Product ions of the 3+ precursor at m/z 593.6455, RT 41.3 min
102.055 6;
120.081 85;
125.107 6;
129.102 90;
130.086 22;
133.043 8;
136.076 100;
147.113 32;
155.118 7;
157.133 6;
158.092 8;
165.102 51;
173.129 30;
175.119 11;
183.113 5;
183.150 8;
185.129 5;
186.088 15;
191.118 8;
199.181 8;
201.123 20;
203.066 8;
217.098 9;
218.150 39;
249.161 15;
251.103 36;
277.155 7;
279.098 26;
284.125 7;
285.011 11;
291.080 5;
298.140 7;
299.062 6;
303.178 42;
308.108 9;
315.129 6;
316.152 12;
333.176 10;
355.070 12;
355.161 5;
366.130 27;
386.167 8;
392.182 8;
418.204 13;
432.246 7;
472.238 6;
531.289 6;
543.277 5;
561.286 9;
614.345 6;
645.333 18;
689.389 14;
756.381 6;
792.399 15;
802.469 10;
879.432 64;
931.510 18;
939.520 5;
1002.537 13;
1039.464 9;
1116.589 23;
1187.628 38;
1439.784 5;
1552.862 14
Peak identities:
- 147.113: y1
- 218.150: y2
- 333.176: y3
- 432.246: y4
- 561.286: y5
- 689.389: y6
- 802.469: y7
- 931.510: y8
- 1002.537: y9
- 1116.589: y10
- 1187.628: y11
- 201.123: b2
- 316.152: b3
- 129.102: y1-H2O
- 130.086: y1-NH3
- 543.277: y5-H2O
- 183.113: b2-H2O
- 298.140: b3-H2O
- 173.129: a2
- 315.129: internal-NAE
- 366.130: internal-SDY
- 386.167: internal-ANAE
- 392.182: internal-DYL
- 472.238: internal-KEVD
- 102.055: E immonium
- 136.076: Y immonium
Peptide: LSDYLANAEIKEVDAK
Match probability: 99%
Lower-ranked matches: nothing close
Molecular formula: C78H127N19O28
Monoisotopic mass: 1777.9098 Da
Error: +2.7 ppm
Bond coverage: 13 of 15
Precursor neutral mass: 1777.915 Da
Looks chimeric with: FC(cam)SFNIDGAR (2+, m/z 593.77): y1 175.119, y3 303.178, b2 308.108, y4 418.204, y5 531.289, y6 645.333, y7 792.399, y8 879.432, y9 1039.464

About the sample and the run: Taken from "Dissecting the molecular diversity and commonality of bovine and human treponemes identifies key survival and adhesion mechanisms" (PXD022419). The sample: organism: Treponema pedis; material: cell pellet. Proteins were cut into peptides with trypsin. Instrument for these spectra: Q Exactive.